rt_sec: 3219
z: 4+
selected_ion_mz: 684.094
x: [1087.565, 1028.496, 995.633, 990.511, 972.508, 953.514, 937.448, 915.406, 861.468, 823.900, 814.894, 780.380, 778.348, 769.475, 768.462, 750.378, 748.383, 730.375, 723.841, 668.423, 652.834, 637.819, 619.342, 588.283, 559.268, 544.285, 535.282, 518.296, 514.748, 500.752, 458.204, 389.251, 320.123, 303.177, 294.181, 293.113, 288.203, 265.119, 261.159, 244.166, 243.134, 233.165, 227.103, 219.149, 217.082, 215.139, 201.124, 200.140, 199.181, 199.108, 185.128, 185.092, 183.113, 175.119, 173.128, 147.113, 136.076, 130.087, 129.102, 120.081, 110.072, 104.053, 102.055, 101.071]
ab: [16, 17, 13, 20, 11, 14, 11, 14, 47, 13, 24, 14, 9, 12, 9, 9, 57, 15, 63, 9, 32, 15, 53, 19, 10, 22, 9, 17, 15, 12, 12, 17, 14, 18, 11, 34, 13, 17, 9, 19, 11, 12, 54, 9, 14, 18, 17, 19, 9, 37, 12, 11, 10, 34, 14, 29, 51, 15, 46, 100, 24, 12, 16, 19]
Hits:
- TDISSHHHIFVGDLSPEIETETLR (confidence 0.99)
Formula: C119H185N33O41
Share of listed intensity explained: 65%
Bond coverage: 17 of 23
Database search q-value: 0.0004
Taxon: Drosophila melanogaster
Precursor neutral mass: 2732.347 Da
Labelled peaks: {"y1": 175.12, "y2": 288.20, "y3": 389.25, "y4": 518.30, "y5": 619.34, "y6": 748.38, "y7": 861.47, "y8": 990.51, "y9": 1087.57, "y9++": 544.29, "b2": 217.08, "b7": 778.35, "b8": 915.41, "b8++": 458.20, "b9": 1028.50, "b9++": 514.75, "b10++": 588.28, "b11++": 637.82, "b13++": 723.84, "b14++": 780.38, "b15++": 823.90, "y8-H2O": 972.51, "y9-H2O++": 535.28, "b15-H2O++": 814.89, "internal-IS-CO": 173.13, "internal-IS-H2O": 183.11, "internal-SP": 185.09, "internal-PE-CO": 199.11, "internal-IS": 201.12, "internal-TL": 215.14, "internal-PE": 227.10, "internal-IF-CO": 233.17, "internal-EI": 243.13, "internal-IF": 261.16, "immonium E": 102.06, "immonium H": 110.07, "immonium F": 120.08}

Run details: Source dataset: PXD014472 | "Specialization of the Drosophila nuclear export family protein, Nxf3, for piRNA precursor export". The sample was sourced from Drosophila melanogaster. The study asks how piRNA precursors from dual-strand clusters in Drosophila ovaries are exported from the nucleus, and identifies Bootlegger and Nxf3 as required factors. Nxf3 was immunoprecipitated from wild-type ovaries and its co-purifying proteins were identified by mass spectrometry. Recorded for this sample: strain: w1118; material: ovary; genotype: wild type (control); time: 3-5 days old; treatment: Nxf3 immunoprecipitation; extract: anti-Nxf3 immunoprecipitate, on-bead trypsin digest. The sample was digested using trypsin. These are HCD spectra acquired on Q Exactive HF.